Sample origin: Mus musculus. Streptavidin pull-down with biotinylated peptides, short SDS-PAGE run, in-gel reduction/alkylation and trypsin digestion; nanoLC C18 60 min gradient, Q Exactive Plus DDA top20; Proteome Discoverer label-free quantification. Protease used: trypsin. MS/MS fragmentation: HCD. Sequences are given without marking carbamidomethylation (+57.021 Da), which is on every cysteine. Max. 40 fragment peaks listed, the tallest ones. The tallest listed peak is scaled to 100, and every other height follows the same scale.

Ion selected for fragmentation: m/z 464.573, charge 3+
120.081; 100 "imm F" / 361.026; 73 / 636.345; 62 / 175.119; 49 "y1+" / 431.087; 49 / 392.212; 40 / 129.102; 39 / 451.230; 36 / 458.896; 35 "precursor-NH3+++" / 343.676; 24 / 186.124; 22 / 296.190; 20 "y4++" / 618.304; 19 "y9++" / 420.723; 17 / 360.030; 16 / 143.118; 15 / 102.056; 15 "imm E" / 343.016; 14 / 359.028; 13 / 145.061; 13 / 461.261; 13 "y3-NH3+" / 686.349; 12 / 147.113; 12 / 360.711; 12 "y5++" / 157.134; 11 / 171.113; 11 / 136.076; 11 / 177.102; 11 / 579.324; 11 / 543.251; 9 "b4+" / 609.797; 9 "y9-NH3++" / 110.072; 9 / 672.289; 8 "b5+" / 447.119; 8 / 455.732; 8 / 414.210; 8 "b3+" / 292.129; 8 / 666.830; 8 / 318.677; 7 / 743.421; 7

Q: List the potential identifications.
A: RQEEEELFRR - firm, 99%
Probably co-isolated: SGFGKFER/2 at m/z 464.24, with b2+ 145.061, b3+ 292.129, y3+ 451.230, y4+ 579.324, y5+ 636.345